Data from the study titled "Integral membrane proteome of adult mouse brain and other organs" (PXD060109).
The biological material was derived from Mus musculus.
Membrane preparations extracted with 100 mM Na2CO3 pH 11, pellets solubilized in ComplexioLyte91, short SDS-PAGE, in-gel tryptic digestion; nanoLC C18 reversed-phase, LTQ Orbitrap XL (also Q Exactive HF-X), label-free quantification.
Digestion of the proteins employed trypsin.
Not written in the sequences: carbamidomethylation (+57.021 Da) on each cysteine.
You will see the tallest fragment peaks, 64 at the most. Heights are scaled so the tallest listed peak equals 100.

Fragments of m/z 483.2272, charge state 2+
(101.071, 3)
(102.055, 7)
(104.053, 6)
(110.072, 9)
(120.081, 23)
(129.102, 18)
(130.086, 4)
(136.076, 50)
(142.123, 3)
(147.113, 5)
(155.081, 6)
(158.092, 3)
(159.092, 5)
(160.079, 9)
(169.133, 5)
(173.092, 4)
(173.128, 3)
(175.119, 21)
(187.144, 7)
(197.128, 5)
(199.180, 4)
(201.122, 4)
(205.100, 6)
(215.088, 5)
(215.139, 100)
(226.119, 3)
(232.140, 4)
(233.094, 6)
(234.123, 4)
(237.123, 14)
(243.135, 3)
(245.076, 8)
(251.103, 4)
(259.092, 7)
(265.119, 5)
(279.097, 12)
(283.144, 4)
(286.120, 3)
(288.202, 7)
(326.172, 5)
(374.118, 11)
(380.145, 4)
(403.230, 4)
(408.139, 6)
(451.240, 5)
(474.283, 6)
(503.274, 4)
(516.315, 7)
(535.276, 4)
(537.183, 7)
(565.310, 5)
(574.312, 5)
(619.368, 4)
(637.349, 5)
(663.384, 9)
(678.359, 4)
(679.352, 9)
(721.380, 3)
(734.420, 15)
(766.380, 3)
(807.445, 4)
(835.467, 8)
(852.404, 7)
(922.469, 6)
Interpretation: YDEELTPV (confidence 90%)
Modified residues: none
Formula: C43H64N8O17
Calculated mass: 964.4389 Da
Precursor error: +0.9 ppm
Bonds covered: 4 of 7
Protein's organism: Mus musculus
Measured neutral mass: 964.440 Da
Order not shown by the fragments: Y1-D2, L5-T6, P7-V8
What each peak is: 215.139 = y2; 279.097 = b2; 408.139 = b3; 537.183 = b4; 197.128 = y2-H2O; 251.103 = a2; 380.145 = a3; 374.118 = int. DEE; 102.055 = imm(E); 136.076 = imm(Y)
Probably mixed in: MTAFIVER (2+), giving 175.119 = y1; 233.094 = b2; 403.230 = y3; 516.315 = y4; 663.384 = y5; 734.420 = y6; 835.467 = y7